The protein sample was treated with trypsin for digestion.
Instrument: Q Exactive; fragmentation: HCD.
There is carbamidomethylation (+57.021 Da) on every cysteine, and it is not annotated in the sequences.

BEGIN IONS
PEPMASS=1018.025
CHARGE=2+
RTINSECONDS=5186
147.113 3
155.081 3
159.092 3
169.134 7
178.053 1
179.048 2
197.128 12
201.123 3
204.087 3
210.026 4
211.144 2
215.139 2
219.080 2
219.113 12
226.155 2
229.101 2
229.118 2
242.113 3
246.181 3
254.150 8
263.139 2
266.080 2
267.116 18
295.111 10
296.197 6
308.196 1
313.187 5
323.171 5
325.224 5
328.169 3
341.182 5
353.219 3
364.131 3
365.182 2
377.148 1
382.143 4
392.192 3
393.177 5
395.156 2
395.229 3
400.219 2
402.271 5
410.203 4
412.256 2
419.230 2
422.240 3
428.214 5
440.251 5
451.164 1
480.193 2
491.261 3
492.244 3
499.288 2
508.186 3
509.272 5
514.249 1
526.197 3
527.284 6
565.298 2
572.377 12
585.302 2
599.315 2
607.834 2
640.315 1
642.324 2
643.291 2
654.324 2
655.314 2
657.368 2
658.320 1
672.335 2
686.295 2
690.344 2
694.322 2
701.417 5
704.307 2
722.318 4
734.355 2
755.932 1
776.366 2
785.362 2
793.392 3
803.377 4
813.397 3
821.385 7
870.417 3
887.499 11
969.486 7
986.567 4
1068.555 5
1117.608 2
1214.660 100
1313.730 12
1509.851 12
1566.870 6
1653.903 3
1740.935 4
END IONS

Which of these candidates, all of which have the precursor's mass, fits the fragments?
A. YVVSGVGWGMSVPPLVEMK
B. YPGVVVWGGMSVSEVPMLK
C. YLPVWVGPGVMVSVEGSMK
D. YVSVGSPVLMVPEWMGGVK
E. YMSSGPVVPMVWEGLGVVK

(E)
Ion matches (b and y): 2 for A, 1 for B, 2 for C, 5 for D and 21 for E.

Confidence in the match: high, 99%
Peak annotations: 147.113 y1+, 246.181 y2+, 402.271 y4+, 572.377 y6+, 701.417 y7+, 887.499 y8+, 986.567 y9+, 1117.608 y10+, 1214.660 y11+, 607.834 y11++, 1313.730 y12+, 657.368 y12++, 1509.851 y14+, 1566.870 y15+, 1653.903 y16+, 1740.935 y17+, 295.111 b2+, 382.143 b3+, 526.197 b5+, 722.318 b7+, 821.385 b8+, 599.315 y11-NH3++, 364.131 b3-H2O+, 451.164 b4-H2O+, 508.186 b5-H2O+, 704.307 b7-H2O+, 803.377 b8-H2O+, 267.116 a2+, 694.322 a7+, 793.392 a8+, 155.081 GP internal, 169.134 PV-CO internal, 197.128 PV internal, 219.080 MS internal, 229.101 PM internal, 242.113 SGP internal, 254.150 GPV internal, 296.197 PVV internal, 328.169 VPM internal, 341.182 SGPV internal, 353.219 GPVV internal, 514.249 PMVW internal, 643.291 PMVWE internal, 159.092 imm W